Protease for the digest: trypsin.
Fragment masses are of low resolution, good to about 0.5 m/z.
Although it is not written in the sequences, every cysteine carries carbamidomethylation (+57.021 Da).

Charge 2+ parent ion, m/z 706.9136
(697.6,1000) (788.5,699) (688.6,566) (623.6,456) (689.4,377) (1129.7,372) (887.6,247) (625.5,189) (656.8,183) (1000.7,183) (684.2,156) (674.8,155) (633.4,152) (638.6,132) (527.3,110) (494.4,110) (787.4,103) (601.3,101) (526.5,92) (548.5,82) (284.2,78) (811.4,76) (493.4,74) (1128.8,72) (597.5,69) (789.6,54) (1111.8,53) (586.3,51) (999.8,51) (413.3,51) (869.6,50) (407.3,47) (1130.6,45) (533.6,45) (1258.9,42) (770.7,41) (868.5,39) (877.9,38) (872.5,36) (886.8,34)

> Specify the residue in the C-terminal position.
K, that is, lysine.

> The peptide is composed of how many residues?
The peptide is 12 residues long.

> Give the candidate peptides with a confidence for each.
- FK[+8.0142]EIVPAK[+8.0142]AEEK[+8.0142] (secure)

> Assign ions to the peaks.
| m/z | ion |
|---|---|
| 526.5 | b4+ |
| 597.5 | a5+ |
| 625.5 | b5+ |
| 633.4 | y11++ |
| 697.6 | precursor-H2O++ |
| 770.7 | y7-H2O+ |
| 788.5 | y7+ |
| 789.6 | y7+ isotope |
| 869.6 | y8-H2O+ |
| 887.6 | y8+ |
| 1000.7 | b9+ or y9+ |
| 1129.7 | y10+ |
| 1130.6 | y10+ isotope |
| 1258.9 | b11+ |

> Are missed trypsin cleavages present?
Zero missed sites.

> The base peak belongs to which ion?
m/z 697.6 = precursor-H2O++; the whole peptide after loss of water.